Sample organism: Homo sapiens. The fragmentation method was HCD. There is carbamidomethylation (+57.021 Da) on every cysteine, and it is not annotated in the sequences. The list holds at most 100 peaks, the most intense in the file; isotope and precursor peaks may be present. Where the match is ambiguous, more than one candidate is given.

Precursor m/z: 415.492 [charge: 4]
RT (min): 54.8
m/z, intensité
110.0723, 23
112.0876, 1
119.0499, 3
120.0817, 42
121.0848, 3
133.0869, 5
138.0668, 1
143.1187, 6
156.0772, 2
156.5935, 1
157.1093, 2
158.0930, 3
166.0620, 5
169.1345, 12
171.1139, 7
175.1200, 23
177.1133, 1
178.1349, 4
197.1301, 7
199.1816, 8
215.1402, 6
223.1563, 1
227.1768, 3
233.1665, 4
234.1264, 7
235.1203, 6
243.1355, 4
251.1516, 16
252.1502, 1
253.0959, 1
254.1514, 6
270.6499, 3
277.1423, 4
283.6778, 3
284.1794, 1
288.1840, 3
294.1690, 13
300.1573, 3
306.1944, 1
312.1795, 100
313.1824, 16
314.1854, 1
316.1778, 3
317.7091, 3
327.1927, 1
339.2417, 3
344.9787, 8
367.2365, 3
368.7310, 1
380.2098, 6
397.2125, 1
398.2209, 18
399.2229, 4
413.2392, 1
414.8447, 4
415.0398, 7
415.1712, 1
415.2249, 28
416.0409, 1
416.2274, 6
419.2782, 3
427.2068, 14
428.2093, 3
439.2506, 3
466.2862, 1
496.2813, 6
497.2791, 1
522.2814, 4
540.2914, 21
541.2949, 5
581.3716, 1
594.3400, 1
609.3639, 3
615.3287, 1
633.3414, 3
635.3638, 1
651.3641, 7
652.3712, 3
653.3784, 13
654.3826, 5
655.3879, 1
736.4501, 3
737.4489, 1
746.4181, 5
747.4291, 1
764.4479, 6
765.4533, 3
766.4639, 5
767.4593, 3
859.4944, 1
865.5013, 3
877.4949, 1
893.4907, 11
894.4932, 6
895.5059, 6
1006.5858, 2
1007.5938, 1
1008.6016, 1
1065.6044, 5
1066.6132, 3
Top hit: FLHPVGLELLLDHR - high, 99%
Modifications: none; Chemical formula: C78H123N21O19; Intensity explained: 78%; Backbone bonds with an ion: 10 of 13; Measured neutral mass: 1657.939 Da
Annotated peaks: immonium H = 110.0723; immonium R-NH3 = 112.0876; immonium F = 120.0817; immonium F isotope = 121.0848; internal-GL-CO = 143.1187; y2^2 = 156.5935; y1-H2O = 157.1093; y1-NH3 = 158.0930; internal-PV-CO = 169.1345; internal-GL = 171.1139; y1 = 175.1200; internal-PV = 197.1301; internal-LL-CO = 199.1816; internal-LE-CO = 215.1402; internal-LH-CO = 223.1563; internal-LL = 227.1768; a2 = 233.1665; internal-HP = 235.1203; internal-LE = 243.1355; internal-LH = 251.1516; internal-DH = 253.0959; internal-PVG = 254.1514; y4^2 = 270.6499; y2-H2O = 294.1690; internal-GLE = 300.1573; y2 = 312.1795; y2 isotope = 313.1824; y2 2nd isotope = 314.1854; y5^2 = 327.1927; internal-PVGL = 367.2365; b3-H2O = 380.2098; b3 = 398.2209; internal-VGLE = 399.2229; internal-GLEL = 413.2392; y3 = 427.2068; y3 isotope = 428.2093; y7-H2O^2 = 439.2506; y8-NH3^2 = 496.2813; y4-H2O = 522.2814; y4 = 540.2914; y4 isotope = 541.2949; b5 = 594.3400; internal-PVGLEL = 609.3639; y5-H2O = 635.3638; b6 = 651.3641; b6 isotope = 652.3712; y5 = 653.3784; y5 isotope = 654.3826; y5 2nd isotope = 655.3879; a7 = 736.4501; a7 isotope = 737.4489; b7 = 764.4479; b7 isotope = 765.4533; y6 = 766.4639; a8 = 865.5013; y7-H2O = 877.4949; b8 = 893.4907; b8 isotope = 894.4932; b9 = 1006.5858; b9 isotope = 1007.5938; b9 2nd isotope = 1008.6016; y9 = 1065.6044; y9 isotope = 1066.6132